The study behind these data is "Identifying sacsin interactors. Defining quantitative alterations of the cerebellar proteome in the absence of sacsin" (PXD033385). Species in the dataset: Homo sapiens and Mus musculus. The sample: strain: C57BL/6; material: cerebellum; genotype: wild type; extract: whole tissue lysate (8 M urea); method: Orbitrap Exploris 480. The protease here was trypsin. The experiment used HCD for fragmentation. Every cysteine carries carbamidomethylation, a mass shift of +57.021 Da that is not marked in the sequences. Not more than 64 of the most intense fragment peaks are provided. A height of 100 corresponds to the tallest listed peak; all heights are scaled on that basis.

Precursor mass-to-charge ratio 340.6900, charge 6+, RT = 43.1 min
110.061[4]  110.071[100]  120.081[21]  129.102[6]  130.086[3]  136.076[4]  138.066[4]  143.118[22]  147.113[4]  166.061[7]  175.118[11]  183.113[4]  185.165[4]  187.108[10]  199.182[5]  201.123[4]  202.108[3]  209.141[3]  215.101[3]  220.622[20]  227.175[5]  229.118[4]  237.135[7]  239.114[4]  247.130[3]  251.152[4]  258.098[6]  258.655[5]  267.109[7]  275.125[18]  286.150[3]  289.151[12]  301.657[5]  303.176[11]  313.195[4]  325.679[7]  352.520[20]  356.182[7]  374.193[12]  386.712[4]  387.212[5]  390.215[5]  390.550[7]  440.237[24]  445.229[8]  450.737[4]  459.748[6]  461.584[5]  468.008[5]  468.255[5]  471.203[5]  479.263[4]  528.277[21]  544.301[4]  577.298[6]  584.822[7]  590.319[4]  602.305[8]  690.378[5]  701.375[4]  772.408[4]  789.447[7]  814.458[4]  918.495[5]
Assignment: AVHHVLDVIHEVLHHQR - almost certain
Elemental formula: C91H143N31O23; Calculated mass: 2038.0973 Da; Precursor mass error: -0.5 ppm; Matched intensity: 72%; Bond coverage: 13 of 16; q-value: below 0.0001; Order not fixed by the main ion series: A1-H4
Peak annotations: 175.118 y1; 303.176 y2; 440.237 y3; 220.622 y3 2+; 577.298 y4; 289.151 y4 2+; 690.378 y5; 789.447 y6; 918.495 y7; 459.748 y7 2+; 528.277 y8 2+; 352.520 y8 3+; 584.822 y9 2+; 390.215 y9 3+; 461.584 y11 3+; 445.229 b4; 544.301 b5; 772.408 b7; 386.712 b7 2+; 286.150 y2-NH3; 450.737 y7-H2O 2+; 143.118 a2; 187.108 int DV-CO; 201.123 int LD-CO; 209.141 int VH-CO; 215.101 int DV; 229.118 int LD; 237.135 int VH; 239.114 int HE-CO; 247.130 int HH-CO; 251.152 int IH; 267.109 int HE; 275.125 int HH; 374.193 int VHH; 479.263 int VIHE; 110.071 immonium H